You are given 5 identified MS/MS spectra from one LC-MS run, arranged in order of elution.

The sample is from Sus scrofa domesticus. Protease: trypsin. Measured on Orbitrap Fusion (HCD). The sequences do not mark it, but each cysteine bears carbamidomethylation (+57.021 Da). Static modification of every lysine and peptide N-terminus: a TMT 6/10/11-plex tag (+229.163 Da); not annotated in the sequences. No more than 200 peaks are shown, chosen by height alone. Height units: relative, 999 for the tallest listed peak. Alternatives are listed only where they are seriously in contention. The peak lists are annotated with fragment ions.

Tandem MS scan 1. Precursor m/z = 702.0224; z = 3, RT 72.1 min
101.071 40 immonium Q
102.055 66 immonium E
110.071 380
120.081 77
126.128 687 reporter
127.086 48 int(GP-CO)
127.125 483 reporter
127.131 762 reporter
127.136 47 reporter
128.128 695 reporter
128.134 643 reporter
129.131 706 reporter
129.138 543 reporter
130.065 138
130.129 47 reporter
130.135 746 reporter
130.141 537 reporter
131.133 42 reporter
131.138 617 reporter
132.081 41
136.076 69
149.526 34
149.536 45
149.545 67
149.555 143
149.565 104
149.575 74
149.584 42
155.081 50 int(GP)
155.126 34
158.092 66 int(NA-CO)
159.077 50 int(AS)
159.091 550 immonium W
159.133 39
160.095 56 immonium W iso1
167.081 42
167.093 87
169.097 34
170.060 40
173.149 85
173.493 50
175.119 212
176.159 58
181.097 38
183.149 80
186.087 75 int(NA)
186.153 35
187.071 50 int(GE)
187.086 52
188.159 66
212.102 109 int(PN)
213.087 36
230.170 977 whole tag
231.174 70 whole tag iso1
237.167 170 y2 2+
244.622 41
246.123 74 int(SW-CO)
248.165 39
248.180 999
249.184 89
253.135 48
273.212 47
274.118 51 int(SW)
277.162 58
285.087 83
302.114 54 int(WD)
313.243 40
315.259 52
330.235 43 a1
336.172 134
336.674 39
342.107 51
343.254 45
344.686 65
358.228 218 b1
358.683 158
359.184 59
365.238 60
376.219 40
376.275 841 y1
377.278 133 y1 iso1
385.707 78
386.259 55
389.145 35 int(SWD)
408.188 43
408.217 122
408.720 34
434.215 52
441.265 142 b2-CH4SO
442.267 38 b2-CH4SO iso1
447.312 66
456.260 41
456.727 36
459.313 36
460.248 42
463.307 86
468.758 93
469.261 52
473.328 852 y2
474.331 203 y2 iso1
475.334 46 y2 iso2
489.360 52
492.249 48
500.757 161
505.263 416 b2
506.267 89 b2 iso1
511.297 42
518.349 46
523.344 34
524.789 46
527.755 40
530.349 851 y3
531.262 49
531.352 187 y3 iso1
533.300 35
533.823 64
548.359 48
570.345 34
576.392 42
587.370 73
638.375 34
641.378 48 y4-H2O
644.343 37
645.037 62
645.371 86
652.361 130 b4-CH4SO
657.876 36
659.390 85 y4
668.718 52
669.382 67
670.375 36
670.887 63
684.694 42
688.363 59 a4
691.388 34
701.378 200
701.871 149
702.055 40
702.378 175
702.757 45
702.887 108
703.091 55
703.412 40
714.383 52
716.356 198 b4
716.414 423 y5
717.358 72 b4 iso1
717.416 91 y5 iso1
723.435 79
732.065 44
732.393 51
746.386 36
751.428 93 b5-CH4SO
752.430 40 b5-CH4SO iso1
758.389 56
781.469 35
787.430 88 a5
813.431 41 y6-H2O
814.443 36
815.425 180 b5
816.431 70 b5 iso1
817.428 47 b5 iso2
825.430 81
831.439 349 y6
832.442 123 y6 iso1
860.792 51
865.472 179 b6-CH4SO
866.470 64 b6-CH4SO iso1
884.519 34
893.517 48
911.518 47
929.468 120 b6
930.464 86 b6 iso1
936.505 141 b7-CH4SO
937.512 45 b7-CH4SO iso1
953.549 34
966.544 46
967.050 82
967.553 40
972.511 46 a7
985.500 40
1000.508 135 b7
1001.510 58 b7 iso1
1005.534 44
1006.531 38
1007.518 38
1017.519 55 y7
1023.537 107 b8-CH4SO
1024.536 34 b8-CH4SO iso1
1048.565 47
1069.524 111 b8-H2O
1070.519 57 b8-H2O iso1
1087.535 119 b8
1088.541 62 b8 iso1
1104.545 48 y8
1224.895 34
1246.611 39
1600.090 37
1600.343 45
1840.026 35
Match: QM[+15.9949]PNVNASWDGEGPK (confidence 99%)
Share of listed intensity explained: 66%; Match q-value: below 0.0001; Precursor neutral mass: 2103.045 Da

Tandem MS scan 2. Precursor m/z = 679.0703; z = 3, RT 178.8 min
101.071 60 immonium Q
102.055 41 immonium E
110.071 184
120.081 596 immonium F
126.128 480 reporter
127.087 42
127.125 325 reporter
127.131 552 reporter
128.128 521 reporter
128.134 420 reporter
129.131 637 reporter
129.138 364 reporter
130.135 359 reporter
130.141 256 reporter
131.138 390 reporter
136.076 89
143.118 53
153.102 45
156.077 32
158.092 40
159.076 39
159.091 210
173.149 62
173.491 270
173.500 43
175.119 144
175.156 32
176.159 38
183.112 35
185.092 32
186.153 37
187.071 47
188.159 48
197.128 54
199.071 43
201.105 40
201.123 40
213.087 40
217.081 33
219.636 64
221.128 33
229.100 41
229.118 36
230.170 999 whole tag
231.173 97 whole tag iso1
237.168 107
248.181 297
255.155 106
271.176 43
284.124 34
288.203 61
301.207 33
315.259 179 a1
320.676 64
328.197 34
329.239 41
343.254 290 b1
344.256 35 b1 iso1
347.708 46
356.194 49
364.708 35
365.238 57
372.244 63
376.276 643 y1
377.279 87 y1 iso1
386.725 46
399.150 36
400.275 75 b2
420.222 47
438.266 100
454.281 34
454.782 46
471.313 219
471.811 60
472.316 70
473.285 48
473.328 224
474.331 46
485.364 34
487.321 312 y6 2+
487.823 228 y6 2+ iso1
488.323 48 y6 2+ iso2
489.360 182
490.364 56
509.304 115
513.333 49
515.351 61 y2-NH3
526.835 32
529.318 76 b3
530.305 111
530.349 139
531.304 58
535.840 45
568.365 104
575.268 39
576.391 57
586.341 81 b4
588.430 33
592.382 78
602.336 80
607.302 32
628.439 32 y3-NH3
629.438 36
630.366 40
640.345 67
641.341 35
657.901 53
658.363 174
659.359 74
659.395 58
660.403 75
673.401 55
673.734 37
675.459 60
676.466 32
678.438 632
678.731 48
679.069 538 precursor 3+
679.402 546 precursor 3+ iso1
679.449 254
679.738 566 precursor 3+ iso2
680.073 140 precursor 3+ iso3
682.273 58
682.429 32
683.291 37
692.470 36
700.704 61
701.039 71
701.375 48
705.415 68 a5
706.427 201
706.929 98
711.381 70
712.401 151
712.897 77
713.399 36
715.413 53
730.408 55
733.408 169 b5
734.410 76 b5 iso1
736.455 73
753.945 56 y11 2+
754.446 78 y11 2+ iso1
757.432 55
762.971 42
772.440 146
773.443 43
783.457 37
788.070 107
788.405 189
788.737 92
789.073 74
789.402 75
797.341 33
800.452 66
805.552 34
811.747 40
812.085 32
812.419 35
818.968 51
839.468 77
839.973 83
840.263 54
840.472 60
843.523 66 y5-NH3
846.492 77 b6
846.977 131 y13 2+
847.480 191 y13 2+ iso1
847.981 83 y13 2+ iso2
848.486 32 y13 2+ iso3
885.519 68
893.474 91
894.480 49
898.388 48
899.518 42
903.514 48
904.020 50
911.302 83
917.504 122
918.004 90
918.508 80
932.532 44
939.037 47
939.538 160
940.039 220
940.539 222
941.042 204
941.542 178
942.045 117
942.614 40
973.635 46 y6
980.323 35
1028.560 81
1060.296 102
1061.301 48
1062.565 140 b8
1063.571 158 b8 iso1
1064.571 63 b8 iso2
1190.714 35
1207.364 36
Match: IGEGFLTDLSQLRK (confidence 99%)
Share of listed intensity explained: 49%; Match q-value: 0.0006; Precursor neutral mass: 2034.189 Da

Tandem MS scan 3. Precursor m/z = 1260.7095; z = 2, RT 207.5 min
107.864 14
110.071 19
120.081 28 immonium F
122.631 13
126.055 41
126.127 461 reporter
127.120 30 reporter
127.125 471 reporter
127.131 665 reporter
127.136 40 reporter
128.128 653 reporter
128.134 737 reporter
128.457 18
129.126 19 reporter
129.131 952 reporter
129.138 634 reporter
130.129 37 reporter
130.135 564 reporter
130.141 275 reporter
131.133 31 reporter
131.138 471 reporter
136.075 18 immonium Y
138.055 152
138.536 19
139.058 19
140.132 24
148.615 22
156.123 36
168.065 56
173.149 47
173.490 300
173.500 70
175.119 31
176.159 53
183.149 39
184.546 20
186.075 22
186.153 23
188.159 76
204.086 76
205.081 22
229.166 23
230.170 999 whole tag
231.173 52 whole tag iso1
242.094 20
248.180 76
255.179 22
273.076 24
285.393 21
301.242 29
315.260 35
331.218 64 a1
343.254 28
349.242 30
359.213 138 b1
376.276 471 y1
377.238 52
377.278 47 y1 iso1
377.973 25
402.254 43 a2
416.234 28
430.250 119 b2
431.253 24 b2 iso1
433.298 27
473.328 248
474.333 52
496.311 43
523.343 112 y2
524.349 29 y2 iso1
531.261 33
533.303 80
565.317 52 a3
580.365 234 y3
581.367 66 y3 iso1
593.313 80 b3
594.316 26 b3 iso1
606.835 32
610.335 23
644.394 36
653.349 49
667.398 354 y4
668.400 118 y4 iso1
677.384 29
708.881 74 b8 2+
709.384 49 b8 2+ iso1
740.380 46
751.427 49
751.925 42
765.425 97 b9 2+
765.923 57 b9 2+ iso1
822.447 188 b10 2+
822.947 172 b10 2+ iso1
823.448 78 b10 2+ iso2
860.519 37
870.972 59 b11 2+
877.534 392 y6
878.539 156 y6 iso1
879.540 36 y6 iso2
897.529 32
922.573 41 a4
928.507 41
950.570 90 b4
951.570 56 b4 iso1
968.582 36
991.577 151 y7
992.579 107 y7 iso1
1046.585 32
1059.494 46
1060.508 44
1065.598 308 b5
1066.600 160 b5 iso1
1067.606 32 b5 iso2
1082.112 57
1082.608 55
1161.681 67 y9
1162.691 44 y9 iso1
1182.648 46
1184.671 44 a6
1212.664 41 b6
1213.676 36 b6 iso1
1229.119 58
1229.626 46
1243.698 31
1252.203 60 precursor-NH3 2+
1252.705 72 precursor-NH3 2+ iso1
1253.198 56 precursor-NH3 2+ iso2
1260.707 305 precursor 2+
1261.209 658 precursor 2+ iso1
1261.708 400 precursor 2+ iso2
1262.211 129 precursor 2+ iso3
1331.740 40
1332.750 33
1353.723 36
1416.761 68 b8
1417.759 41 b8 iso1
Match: EAYKDFFGINPISGFK (confidence 99%)
Share of listed intensity explained: 81%; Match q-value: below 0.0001; Precursor neutral mass: 2519.404 Da

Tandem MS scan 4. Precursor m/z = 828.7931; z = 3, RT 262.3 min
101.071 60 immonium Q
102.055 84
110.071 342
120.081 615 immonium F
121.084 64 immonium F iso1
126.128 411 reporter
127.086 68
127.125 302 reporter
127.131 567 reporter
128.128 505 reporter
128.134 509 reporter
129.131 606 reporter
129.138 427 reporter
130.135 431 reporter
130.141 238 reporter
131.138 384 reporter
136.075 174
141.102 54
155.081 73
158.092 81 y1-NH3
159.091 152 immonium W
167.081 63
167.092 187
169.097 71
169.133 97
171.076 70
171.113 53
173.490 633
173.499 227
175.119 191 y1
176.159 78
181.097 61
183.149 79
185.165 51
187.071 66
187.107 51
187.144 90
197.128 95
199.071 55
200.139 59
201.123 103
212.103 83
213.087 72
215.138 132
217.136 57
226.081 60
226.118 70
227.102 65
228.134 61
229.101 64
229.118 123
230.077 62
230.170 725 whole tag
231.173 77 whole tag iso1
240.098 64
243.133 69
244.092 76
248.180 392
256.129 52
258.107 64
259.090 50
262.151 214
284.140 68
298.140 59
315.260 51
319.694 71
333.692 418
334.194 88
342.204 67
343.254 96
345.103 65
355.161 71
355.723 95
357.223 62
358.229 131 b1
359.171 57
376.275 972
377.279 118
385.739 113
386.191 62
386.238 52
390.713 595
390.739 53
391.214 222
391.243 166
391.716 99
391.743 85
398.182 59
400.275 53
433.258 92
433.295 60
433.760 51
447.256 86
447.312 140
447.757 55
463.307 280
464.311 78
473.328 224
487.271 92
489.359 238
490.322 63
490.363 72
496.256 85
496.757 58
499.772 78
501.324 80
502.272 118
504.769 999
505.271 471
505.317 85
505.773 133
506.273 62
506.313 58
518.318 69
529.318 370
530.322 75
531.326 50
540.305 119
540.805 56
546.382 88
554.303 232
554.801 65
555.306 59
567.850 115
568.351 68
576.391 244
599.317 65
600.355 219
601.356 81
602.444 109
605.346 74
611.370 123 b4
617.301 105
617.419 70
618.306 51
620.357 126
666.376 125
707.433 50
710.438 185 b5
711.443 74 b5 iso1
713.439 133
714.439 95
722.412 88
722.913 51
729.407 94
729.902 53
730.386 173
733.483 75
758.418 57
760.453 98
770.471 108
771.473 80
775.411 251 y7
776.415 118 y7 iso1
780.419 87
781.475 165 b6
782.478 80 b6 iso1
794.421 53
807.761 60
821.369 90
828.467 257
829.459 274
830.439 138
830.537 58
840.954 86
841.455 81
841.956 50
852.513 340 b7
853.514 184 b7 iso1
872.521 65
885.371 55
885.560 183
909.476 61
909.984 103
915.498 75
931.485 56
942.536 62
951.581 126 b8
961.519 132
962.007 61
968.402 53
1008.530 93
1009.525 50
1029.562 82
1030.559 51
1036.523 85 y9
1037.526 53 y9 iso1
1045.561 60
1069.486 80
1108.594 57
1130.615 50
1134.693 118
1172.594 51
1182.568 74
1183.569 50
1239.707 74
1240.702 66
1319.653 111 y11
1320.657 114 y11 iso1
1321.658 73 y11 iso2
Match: QPVGVAAVITPWNFPSAMITR (confidence 99%)
Share of listed intensity explained: 31%; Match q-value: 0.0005; Precursor neutral mass: 2483.357 Da

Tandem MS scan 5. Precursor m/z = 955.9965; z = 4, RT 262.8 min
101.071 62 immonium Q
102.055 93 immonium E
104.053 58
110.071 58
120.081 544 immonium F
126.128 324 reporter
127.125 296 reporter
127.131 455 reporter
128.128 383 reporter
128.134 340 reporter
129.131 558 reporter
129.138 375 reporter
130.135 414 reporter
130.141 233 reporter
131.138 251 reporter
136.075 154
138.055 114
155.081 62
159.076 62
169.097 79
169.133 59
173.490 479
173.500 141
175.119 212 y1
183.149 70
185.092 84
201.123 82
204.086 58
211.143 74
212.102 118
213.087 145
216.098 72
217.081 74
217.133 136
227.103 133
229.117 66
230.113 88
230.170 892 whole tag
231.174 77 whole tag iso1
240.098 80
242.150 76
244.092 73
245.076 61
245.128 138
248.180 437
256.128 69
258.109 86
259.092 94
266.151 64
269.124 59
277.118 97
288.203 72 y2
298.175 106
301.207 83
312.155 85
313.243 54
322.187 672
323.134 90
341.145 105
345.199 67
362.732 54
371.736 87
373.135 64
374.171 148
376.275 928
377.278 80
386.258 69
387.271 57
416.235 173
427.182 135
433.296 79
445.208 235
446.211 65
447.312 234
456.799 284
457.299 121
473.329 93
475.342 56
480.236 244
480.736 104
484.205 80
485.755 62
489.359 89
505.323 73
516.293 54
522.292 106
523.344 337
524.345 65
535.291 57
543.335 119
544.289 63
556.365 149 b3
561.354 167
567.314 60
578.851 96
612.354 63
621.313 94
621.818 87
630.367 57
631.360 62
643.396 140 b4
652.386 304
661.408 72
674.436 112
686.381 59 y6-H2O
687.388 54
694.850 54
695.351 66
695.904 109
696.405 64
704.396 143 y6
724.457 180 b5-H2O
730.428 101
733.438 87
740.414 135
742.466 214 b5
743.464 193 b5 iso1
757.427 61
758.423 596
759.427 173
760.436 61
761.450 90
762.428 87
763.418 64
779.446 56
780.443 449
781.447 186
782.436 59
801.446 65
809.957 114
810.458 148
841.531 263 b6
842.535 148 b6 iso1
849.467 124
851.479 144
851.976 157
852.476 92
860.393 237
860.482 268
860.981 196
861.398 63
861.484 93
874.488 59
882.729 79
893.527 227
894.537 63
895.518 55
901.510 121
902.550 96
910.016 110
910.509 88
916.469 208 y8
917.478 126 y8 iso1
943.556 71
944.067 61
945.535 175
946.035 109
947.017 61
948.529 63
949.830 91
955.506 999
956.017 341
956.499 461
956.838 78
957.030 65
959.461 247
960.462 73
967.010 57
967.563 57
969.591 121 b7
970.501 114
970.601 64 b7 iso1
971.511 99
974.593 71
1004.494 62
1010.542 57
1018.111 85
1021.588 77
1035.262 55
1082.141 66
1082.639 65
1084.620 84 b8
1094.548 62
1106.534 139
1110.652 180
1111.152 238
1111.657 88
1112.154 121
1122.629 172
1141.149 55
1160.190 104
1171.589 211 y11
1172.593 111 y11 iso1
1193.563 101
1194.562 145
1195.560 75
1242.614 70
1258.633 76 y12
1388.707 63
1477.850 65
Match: QVVSVVQDEEAGLPFEAVPEPLSPASPDSVTELR (confidence 90%)
Share of listed intensity explained: 28%; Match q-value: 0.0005; Source protein: Protein Niban 2 (FAM129B, A0A0B8RSY4); Protein's organism: Sus scrofa; Precursor neutral mass: 3819.957 Da